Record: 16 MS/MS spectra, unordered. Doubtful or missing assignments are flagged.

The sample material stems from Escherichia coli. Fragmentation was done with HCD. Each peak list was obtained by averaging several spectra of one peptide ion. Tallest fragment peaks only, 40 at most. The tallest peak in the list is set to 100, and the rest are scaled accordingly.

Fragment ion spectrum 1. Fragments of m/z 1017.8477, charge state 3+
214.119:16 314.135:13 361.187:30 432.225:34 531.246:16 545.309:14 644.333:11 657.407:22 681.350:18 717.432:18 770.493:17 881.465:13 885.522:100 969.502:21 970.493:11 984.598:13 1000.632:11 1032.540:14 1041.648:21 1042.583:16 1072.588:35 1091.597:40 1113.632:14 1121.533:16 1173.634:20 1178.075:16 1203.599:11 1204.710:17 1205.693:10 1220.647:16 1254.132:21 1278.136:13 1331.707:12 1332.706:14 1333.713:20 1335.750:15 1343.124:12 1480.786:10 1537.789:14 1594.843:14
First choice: NVFALPTDMPIEDGAFIEPITVGLHAFH
Confidence: 90%
Other possibilities: nothing close
Fragment matches: 214.12 -> b2+, 314.14 -> PTD internal, 361.19 -> b3+, 432.23 -> b4+, 545.31 -> b5+, 681.35 -> y6+, 881.47 -> y8+, 1091.60 -> y10+, 1220.65 -> y11+, 1254.13 -> y23++, 1333.71 -> y12+, 1480.79 -> y13+

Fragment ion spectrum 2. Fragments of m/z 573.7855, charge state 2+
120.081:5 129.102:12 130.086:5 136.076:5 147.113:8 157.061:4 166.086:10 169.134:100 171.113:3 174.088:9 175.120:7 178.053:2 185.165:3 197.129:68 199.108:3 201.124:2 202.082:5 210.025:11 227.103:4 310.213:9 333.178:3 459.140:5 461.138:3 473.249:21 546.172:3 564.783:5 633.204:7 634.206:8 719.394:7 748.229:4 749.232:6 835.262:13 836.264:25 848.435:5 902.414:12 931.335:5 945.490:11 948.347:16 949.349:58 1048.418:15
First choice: NSPESSIVADK
Confidence: 99%
Other possibilities: nothing close
Fragment matches: 129.10 -> y1-H2O+, 130.09 -> y1-NH3+, 147.11 -> y1+, 174.09 -> a2+, 202.08 -> b2+, 333.18 -> y3+, 473.25 -> y9++, 564.78 -> p-H2O++, 719.39 -> y7+, 848.44 -> y8+, 945.49 -> y9+

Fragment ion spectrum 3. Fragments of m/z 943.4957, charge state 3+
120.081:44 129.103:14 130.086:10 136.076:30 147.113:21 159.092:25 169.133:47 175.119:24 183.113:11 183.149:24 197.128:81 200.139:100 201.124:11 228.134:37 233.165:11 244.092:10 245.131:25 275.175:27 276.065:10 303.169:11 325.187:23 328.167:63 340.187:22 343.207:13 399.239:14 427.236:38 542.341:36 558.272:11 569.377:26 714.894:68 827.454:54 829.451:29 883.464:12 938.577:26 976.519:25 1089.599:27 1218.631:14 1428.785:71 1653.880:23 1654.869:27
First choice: N(deam)LPVMVMLFEPQPLELFATDKAPAR
Confidence: 90%
Other possibilities: nothing close
Fragment matches: 120.08 -> imm F, 175.12 -> y1+, 201.12 -> a2+, 328.17 -> PVM internal, 340.19 -> PLE internal, 343.21 -> y3+, 427.24 -> PVMV internal, 542.34 -> y5+, 558.27 -> PVMVM internal, 714.89 -> y13++, 827.45 -> y15++, 829.45 -> y8+, 883.46 -> y16-NH3++, 976.52 -> y9+, 1089.60 -> y10+, 1218.63 -> y11+, 1428.79 -> y13+, 1653.88 -> y15+, 1654.87 -> y15+ 13C

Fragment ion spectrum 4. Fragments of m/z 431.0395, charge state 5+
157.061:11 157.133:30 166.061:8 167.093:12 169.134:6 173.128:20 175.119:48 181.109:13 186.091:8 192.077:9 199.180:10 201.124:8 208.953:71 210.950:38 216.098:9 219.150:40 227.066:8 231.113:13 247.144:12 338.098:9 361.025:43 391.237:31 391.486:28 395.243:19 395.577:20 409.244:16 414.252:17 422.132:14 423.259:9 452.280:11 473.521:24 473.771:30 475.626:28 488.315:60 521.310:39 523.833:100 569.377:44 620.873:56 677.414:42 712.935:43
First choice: NEQFAHALGHALHRPAILR
Confidence: 99%
Other possibilities: nothing close
Fragment matches: 175.12 -> y1+, 216.10 -> a2+, 227.07 -> b2-NH3+, 395.24 -> y10+++, 395.58 -> y10+++ 13C, 414.25 -> y11+++, 423.26 -> y7-NH3++, 475.63 -> y13+++, 488.32 -> y8++, 521.31 -> y14+++, 523.83 -> y9++, 569.38 -> y5+, 620.87 -> y11++, 677.41 -> y12++, 712.94 -> y13++

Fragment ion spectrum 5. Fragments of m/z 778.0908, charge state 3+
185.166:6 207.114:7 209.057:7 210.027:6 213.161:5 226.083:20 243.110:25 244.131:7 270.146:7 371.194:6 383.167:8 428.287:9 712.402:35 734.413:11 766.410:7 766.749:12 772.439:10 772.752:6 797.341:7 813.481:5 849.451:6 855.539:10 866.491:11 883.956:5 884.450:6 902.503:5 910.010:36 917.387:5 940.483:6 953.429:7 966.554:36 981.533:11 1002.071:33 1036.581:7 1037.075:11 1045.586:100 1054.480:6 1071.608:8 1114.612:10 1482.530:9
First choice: NQSALSTSIERLSSGLRINSAK
Confidence: 90%
Other possibilities: nothing close
Fragment matches: 226.08 -> b2-NH3+, 243.11 -> b2+, 383.17 -> b4-H2O+, 866.49 -> y16++, 884.45 -> b9-H2O+, 910.01 -> y17++, 966.55 -> y18++, 1002.07 -> y19++, 1036.58 -> y20-H2O++, 1037.08 -> y20-NH3++, 1045.59 -> y20++

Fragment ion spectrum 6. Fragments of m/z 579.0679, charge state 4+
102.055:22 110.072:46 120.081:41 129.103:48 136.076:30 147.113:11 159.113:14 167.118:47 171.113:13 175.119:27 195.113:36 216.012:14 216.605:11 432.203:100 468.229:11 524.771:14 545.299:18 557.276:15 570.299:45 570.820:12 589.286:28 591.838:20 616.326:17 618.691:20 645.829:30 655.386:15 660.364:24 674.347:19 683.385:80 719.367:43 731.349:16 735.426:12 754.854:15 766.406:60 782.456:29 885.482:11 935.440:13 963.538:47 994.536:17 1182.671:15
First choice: NDRLAIVPDHPLLKDAIPC(cam)R
Confidence: 99%
Other possibilities: nothing close
Fragment matches: 110.07 -> imm H, 175.12 -> y1+, 216.61 -> y3++, 432.20 -> y3+, 570.30 -> b5+, 591.84 -> y10++, 616.33 -> y5+, 655.39 -> a6+, 660.36 -> y11++, 683.39 -> b6+, 731.35 -> y6+, 766.41 -> y13++, 782.46 -> b7+, 994.54 -> b9+, 1182.67 -> y10+

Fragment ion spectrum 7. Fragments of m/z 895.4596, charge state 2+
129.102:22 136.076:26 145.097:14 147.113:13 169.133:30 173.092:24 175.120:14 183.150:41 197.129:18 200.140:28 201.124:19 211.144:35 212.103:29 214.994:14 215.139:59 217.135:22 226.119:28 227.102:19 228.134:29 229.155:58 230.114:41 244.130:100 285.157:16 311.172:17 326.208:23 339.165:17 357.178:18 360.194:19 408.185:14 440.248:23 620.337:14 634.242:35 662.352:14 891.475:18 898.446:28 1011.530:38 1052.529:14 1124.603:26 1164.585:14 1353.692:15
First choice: NLGFSHLEIINDFTAV
Confidence: 90%
Other possibilities: nothing close
Fragment matches: 200.14 -> a2+, 228.13 -> b2+, 285.16 -> b3+, 898.45 -> b8+, 1011.53 -> b9+, 1124.60 -> b10+, 1353.69 -> b12+

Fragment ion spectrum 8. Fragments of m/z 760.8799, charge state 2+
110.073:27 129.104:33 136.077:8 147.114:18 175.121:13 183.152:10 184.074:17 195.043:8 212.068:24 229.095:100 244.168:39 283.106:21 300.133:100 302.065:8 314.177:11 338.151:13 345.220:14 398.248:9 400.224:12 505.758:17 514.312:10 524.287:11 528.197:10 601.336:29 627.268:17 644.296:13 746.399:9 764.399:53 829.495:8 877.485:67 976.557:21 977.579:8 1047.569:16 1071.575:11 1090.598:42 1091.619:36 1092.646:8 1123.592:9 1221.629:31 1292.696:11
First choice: NNAMNVIYGQATPK
Confidence: 99%
Other possibilities: nothing close
Fragment matches: 129.10 -> y1-H2O+, 136.08 -> imm Y, 147.11 -> y1+, 212.07 -> b2-NH3+, 229.10 -> b2+, 244.17 -> y2+, 283.11 -> b3-NH3+, 300.13 -> b3+, 345.22 -> y3+, 398.25 -> y4-H2O+, 528.20 -> b5-NH3+, 601.34 -> y6+, 764.40 -> y7+, 877.49 -> y8+, 976.56 -> y9+, 1090.60 -> y10+, 1091.62 -> y10+ 13C

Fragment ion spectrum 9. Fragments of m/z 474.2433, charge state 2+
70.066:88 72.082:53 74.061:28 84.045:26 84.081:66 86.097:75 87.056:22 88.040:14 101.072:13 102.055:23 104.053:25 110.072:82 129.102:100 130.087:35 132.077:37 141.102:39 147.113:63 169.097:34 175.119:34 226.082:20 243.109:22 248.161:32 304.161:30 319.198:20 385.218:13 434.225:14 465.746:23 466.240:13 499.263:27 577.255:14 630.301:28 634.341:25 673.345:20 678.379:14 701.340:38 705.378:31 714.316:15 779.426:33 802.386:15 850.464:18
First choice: NQASLDTAK
Confidence: 99%
Other possibilities: nothing close
Fragment matches: 74.06 -> imm T, 84.05 -> imm Q-NH3, 84.08 -> imm K-NH3, 86.10 -> imm L/I, 87.06 -> a1+, 88.04 -> imm D, 101.07 -> imm Q, 129.10 -> y1-H2O+, 130.09 -> y1-NH3+, 147.11 -> y1+, 226.08 -> b2-NH3+, 243.11 -> b2+, 319.20 -> y3+, 434.23 -> y4+, 634.34 -> y6+, 705.38 -> y7+

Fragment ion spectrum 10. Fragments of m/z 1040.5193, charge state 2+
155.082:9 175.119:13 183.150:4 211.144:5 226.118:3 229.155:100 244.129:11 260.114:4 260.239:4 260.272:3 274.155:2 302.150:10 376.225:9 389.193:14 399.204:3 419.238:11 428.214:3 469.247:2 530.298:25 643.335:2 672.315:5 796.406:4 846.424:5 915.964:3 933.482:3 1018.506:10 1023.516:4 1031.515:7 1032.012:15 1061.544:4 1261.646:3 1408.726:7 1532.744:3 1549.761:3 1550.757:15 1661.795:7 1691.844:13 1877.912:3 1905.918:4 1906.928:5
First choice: MTRPGEFTVQANSIEMIR
Confidence: 90%
Other possibilities: nothing close
Fragment matches: 175.12 -> y1+, 389.19 -> b3+, 419.24 -> y3+, 672.32 -> b6+, 846.42 -> y15++, 915.96 -> y16-NH3++, 933.48 -> y8+, 1031.52 -> p-H2O++, 1032.01 -> p-NH3++, 1061.54 -> y9+, 1261.65 -> y11+, 1408.73 -> y12+, 1532.74 -> b14+, 1661.80 -> b15+, 1691.84 -> y15+, 1877.91 -> a17+, 1905.92 -> b17+, 1906.93 -> b17+ 13C

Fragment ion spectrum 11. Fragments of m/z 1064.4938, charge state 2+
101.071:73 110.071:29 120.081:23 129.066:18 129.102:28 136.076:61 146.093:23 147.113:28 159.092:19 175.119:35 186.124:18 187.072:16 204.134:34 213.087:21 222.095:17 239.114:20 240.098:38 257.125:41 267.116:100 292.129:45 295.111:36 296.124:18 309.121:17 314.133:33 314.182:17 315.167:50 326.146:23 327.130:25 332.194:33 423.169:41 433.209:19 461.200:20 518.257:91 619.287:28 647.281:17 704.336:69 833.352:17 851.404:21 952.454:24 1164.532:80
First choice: MYQQSINVPDTFWGEQGK
Confidence: 99%
Other possibilities: nothing close
Fragment matches: 101.07 -> imm Q, 120.08 -> imm F, 129.10 -> y1-H2O+, 136.08 -> imm Y, 147.11 -> y1+, 159.09 -> imm W, 186.12 -> y2-H2O+, 187.07 -> GE internal, 204.13 -> y2+, 213.09 -> PD internal, 257.13 -> QQ internal, 267.12 -> a2+, 292.13 -> YQ internal, 295.11 -> b2+, 296.12 -> PDT-H2O internal, 314.13 -> PDT internal, 314.18 -> y3-H2O+, 315.17 -> y3-NH3+, 332.19 -> y3+, 423.17 -> b3+, 461.20 -> PDTF internal, 518.26 -> y5+, 647.28 -> PDTFW internal, 704.34 -> y6+, 851.40 -> y7+, 952.45 -> y8+, 1164.53 -> y10+

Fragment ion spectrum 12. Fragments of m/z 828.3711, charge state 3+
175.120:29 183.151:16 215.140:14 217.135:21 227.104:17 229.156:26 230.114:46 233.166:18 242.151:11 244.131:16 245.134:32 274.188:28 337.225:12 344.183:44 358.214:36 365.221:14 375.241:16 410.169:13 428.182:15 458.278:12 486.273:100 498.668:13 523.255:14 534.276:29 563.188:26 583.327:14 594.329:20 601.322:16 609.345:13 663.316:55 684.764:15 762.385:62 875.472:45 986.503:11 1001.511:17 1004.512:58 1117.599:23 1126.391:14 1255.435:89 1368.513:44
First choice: N(deam)KC(cam)DM(ox)VDDEELLELVEMEVR
Confidence: 90%
Other possibilities: nothing close
Fragment matches: 175.12 -> y1+, 227.10 -> b2-NH3+, 244.13 -> b2+, 274.19 -> y2+, 534.28 -> y4+, 663.32 -> y5+, 762.39 -> y6+, 875.47 -> y7+, 986.50 -> y8-H2O+, 1004.51 -> y8+, 1117.60 -> y9+

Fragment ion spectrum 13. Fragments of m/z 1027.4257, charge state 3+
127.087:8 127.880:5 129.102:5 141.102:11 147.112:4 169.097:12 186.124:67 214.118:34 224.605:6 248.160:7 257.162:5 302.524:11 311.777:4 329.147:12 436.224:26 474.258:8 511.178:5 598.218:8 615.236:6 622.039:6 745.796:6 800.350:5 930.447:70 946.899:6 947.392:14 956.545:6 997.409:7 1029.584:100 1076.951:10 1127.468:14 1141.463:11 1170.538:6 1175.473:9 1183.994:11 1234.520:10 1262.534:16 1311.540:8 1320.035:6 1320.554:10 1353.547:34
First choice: NVDNN(deam)GVNTGSDGTMLHPDGSSMNNDGMTK
Confidence: 70%
Other possibilities: NVDN(deam)NGVNTGSDGTMLHPDGSSMNNDGMTK, probability 20%
These differ only in where the modification sits.
Fragment matches, taking the likeliest candidate: 129.10 -> y1-H2O+, 147.11 -> y1+, 186.12 -> a2+, 214.12 -> b2+, 248.16 -> y2+, 329.15 -> b3+, 436.22 -> y4+, 598.22 -> b6-NH3+, 615.24 -> b6+, 745.80 -> y14++, 946.90 -> y18++, 947.39 -> y18++ 13C, 997.41 -> y9+, 1076.95 -> b22-H2O++, 1141.46 -> y11+, 1175.47 -> y23-NH3++, 1183.99 -> y23++, 1353.55 -> y13+

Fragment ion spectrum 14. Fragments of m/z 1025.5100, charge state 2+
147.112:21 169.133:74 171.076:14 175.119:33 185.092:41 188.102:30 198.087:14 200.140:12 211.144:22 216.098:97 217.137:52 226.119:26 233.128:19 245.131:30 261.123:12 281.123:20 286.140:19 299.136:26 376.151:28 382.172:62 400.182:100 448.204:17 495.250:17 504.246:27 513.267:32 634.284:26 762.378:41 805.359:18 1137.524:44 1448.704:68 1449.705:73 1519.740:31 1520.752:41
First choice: NTTTIAPLTPYDKWDGEK
Confidence: 90%
Other possibilities: nothing close
Fragment matches: 147.11 -> y1+, 188.10 -> a2+, 198.09 -> b2-H2O+, 211.14 -> PL internal, 216.10 -> b2+, 233.13 -> PY-CO internal, 261.12 -> PY internal, 299.14 -> b3-H2O+, 376.15 -> PYD internal, 400.18 -> b4-H2O+, 448.20 -> y4+, 504.25 -> PYDK internal, 513.27 -> b5-H2O+, 634.28 -> y5+, 762.38 -> y6+, 805.36 -> PYDKWD internal, 1137.52 -> y9+, 1448.70 -> y12+, 1449.71 -> y12+ 13C, 1519.74 -> y13+, 1520.75 -> y13+ 13C

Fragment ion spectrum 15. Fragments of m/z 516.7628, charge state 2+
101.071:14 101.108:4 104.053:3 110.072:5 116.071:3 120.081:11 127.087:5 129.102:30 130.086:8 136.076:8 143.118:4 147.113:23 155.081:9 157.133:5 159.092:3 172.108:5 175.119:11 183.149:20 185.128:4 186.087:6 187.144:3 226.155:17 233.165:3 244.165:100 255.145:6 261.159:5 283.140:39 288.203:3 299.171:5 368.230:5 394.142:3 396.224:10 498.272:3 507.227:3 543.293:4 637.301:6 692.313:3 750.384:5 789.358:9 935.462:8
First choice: PGQLFMDPK
Confidence: 99%
Other possibilities: nothing close
Fragment matches: 101.07 -> imm Q, 101.11 -> imm K, 104.05 -> imm M, 120.08 -> imm F, 127.09 -> a2+, 129.10 -> y1-H2O+, 130.09 -> y1-NH3+, 147.11 -> y1+, 155.08 -> b2+, 186.09 -> GQ internal, 226.16 -> y2-H2O+, 233.17 -> LF-CO internal, 244.17 -> y2+, 255.15 -> a3+, 261.16 -> LF internal, 283.14 -> b3+, 299.17 -> GQL internal, 368.23 -> a4+, 394.14 -> FMD internal, 396.22 -> b4+, 507.23 -> LFMD internal, 543.29 -> b5+, 637.30 -> y5+, 750.38 -> y6+, 789.36 -> b7+, 935.46 -> y8+

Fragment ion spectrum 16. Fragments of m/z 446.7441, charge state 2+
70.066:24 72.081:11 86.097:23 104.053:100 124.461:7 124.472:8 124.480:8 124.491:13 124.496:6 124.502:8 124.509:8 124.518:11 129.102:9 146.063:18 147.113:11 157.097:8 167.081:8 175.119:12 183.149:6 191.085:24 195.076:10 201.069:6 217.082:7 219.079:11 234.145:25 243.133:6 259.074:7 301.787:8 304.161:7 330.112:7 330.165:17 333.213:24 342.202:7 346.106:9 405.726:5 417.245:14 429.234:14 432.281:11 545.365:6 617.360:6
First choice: MSEIVVSK
Confidence: 99%
Other possibilities: nothing close
Fragment matches: 72.08 -> imm V, 86.10 -> imm L/I, 104.05 -> imm M, 129.10 -> y1-H2O+, 147.11 -> y1+, 191.09 -> a2+, 201.07 -> b2-H2O+, 217.08 -> SE internal, 219.08 -> b2+, 234.15 -> y2+, 243.13 -> EI internal, 330.11 -> b3-H2O+, 330.17 -> SEI internal, 333.21 -> y3+, 342.20 -> EIV internal, 429.23 -> SEIV internal, 432.28 -> y4+, 545.37 -> y5+